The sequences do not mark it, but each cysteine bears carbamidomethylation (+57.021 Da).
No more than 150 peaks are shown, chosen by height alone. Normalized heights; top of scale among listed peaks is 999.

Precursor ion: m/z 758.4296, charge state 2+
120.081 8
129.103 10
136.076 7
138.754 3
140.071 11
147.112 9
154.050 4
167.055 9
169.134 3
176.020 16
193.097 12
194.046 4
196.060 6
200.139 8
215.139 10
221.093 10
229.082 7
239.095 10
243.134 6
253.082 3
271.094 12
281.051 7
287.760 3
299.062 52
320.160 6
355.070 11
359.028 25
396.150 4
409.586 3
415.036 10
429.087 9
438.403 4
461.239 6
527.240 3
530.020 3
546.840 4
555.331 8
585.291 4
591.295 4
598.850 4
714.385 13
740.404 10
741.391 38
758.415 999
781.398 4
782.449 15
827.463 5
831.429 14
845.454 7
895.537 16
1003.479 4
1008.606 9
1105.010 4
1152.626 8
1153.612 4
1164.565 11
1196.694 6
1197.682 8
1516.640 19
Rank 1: GYVSTILVQHGTLK (near certain, 99%)
Mods: none | Molecular formula: C69H114N18O20 | Monoisotopic mass: 1514.8457 Da | Precursor mass error: -0.7 ppm | Organism: Flavobacterium johnsoniae | Measured neutral mass: 1514.845 Da | Order not fixed by the main ion series: G1-Y2, S4-T5, V8-Q9, H10-L13
Assigned peaks: y8 = 895.537 | y7 = 782.449 | a2 = 193.097 | b2 = 221.093 | y1-18 = 129.103 | y9 = 1008.606 | y1 = 147.112 | y5 = 555.331 | Imm-Y = 136.076 | y11 = 1196.694 | b3 = 320.160 | y11(2+) = 598.850

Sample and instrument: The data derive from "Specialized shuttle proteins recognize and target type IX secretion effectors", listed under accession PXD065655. Organism(s): Flavobacterium johnsoniae. Sample conditions: strain: CJ1827 (streptomycin-resistant derivative of ATCC 17061); material: cell lysate; medium: Casitone Yeast Extract (CYE); extract: anti-GFP co-immunoprecipitation after DSSO cross-linking. Digestion: trypsin. The instrument was Q Exactive Plus. The peak lists were processed by MaxQuant, which moves fragments of known charge to their 1+ m/z.